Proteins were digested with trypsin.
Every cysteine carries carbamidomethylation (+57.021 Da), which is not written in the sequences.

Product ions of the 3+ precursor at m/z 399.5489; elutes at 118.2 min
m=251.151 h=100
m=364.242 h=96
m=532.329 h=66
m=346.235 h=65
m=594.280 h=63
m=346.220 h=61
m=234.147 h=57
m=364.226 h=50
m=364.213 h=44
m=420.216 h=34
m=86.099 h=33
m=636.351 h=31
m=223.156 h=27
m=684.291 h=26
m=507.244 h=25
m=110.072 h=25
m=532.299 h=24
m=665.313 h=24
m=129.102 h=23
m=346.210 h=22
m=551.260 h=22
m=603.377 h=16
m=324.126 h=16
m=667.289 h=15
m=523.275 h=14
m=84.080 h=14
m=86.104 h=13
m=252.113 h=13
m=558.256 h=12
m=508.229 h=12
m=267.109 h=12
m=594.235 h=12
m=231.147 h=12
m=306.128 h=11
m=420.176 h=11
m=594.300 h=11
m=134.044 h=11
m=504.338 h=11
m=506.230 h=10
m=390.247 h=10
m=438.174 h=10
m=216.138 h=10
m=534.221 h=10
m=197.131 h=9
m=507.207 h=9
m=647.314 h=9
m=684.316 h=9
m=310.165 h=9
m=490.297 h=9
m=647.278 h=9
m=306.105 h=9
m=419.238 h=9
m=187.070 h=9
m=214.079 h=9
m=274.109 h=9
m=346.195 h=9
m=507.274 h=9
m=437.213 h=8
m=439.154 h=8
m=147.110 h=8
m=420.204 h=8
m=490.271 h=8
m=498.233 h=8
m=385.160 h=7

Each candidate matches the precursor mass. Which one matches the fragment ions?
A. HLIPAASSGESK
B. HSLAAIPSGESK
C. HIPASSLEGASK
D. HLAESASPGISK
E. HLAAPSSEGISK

A, HLIPAASSGESK.

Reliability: 0.99
Labelled peaks: 84.080 (imm K-NH3); 86.099 (imm L/I); 110.072 (imm H); 129.102 (y1-H2O); 147.110 (y1); 187.070 (GE internal); 216.138 (y2-H2O); 223.156 (a2); 231.147 (b4^2); 234.147 (y2); 251.151 (b2); 274.109 (SGE internal); 346.220 (b3-H2O); 364.242 (b3); 420.204 (y4); 504.338 (a5); 507.244 (y5); 532.329 (b5); 594.280 (y6); 603.377 (b6); 647.314 (y7-H2O); 665.313 (y7)